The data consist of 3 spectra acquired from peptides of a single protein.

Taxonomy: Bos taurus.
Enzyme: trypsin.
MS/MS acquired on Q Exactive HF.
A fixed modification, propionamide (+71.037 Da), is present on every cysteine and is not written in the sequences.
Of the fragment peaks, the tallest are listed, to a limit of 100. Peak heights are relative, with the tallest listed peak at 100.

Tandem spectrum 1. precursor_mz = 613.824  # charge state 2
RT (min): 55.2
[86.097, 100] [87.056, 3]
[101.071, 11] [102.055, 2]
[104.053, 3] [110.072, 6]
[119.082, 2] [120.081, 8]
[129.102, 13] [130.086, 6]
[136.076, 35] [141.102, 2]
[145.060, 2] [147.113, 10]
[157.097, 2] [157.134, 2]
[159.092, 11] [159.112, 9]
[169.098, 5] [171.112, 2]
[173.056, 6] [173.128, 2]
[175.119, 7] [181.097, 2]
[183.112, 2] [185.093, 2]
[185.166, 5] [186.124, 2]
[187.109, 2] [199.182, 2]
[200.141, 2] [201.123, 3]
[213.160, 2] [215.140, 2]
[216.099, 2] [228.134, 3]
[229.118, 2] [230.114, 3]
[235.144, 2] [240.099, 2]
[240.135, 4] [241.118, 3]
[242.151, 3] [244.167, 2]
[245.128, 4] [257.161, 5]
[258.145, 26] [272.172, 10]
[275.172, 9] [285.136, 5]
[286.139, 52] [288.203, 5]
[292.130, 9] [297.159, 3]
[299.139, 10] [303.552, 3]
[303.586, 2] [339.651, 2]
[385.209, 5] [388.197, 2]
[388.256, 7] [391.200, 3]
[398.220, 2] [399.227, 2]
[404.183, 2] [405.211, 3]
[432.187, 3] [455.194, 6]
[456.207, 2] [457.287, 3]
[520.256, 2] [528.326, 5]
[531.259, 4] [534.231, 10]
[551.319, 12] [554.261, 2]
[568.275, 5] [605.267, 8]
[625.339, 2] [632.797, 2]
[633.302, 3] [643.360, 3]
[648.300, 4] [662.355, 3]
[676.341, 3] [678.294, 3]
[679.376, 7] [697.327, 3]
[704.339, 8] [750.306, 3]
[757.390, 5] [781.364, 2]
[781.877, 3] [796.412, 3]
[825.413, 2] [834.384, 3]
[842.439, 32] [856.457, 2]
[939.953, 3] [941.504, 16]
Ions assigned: {"147.113": "y(1)", "275.172": "y(2)", "388.256": "y(3)", "551.319": "y(4)", "679.376": "y(5)", "842.439": "y(6)", "941.504": "y(7)", "173.056": "b(2)", "286.139": "b(3)", "385.209": "b(4)", "129.102": "y(1)-H2O", "130.086": "y(1)-NH3", "257.161": "y(2)-H2O", "662.355": "y(5)-NH3", "825.413": "y(6)-NH3", "145.060": "a(2)", "258.145": "a(3)", "171.112": "int. GL", "185.166": "int. LV-CO", "213.160": "int. LV", "242.151": "int. LQ", "292.130": "int. YQ", "391.200": "int. VYQ", "405.211": "int. QYL", "455.194": "int. YQY", "554.261": "int. VYQY", "568.275": "int. YQYL", "86.097": "immonium L/I", "101.071": "immonium Q", "136.076": "immonium Y"}
Putative peptide: DGLVYQYLQK
Probability correct: 0.99

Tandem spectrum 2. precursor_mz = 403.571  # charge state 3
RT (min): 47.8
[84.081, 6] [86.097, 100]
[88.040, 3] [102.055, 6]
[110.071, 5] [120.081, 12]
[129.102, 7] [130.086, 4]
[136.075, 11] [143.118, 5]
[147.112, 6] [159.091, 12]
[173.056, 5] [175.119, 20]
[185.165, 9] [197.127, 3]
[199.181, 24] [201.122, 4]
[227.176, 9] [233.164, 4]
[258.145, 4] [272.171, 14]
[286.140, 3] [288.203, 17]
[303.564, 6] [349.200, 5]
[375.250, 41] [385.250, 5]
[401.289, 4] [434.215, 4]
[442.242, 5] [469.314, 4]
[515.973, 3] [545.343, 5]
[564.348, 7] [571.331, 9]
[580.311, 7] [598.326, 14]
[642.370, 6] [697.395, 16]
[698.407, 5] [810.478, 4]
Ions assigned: {"147.112": "y(1)", "442.242": "y(4)", "598.326": "y(6)", "697.395": "y(7)", "349.200": "y(7)++", "810.478": "y(8)", "173.056": "b(2)", "286.140": "b(3)", "129.102": "y(1)-H2O", "130.086": "y(1)-NH3", "201.122": "y(2)-NH3", "580.311": "y(6)-H2O", "88.040": "a(1)", "258.145": "a(3)", "199.181": "int. LL-CO", "227.176": "int. LL", "84.081": "immonium K-NH3", "86.097": "immonium L/I", "110.071": "immonium H"}
Putative peptide: DGLLIVGVHSAK
Probability correct: 0.99

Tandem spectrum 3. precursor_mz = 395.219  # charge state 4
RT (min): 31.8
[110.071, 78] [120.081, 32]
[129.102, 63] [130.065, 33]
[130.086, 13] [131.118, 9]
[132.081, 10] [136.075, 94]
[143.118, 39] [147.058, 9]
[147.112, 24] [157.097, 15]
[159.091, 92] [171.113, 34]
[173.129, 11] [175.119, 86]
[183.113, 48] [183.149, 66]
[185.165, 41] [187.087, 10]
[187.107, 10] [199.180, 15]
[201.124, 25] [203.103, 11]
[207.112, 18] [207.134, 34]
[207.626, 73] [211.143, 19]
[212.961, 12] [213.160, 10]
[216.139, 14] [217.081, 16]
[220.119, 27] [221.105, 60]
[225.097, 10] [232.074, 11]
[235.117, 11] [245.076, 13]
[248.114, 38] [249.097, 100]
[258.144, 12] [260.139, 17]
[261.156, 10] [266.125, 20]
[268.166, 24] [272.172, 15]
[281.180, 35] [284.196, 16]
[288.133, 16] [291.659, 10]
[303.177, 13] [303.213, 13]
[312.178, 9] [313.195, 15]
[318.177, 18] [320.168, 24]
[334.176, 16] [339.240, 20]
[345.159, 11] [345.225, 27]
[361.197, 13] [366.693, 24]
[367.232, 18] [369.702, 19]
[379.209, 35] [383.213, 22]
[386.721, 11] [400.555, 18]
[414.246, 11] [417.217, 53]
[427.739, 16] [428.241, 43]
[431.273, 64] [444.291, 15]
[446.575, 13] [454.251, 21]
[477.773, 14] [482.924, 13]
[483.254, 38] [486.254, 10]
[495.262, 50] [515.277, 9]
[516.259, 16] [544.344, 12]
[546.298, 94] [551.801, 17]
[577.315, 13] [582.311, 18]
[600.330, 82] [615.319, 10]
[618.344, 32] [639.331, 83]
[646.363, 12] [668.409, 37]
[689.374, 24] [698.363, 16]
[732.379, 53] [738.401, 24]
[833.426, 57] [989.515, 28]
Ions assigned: {"175.119": "y(1)", "303.213": "y(2)", "431.273": "y(3)", "216.139": "y(3)++", "546.298": "y(4)", "732.379": "y(5)", "366.693": "y(5)++", "833.426": "y(6)", "417.217": "y(6)++", "989.515": "y(8)", "495.262": "y(8)++", "551.801": "y(9)++", "600.330": "y(10)++", "400.555": "y(10)+++", "379.209": "b(3)", "646.363": "b(6)", "414.246": "y(3)-NH3", "207.626": "y(3)-NH3++", "486.254": "y(8)-H2O++", "361.197": "b(3)-H2O", "258.144": "int. GVT", "268.166": "int. PLG", "367.232": "int. PLGV", "110.071": "immonium H", "159.091": "immonium W"}
Putative peptide: LQHPLGVTWDQKR
Probability correct: 0.99
Apparently also in the isolation window: YGLLVGGAAAHR (3+, m/z 395.56): y(2) 312.178, b(3) 334.176, y(3) 383.213, y(4) 454.251, y(6) 582.311, y(7) 639.331, y(8) 738.401

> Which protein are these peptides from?
NHL repeat-containing protein 2 (NHLRC2, A4IF69).

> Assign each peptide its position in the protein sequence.
DGLVYQYLQK (35-44), DGLLIVGVHSAK (111-122), LQHPLGVTWDQKR (474-486).

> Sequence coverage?
That is 35 of 726 residues, so 5%.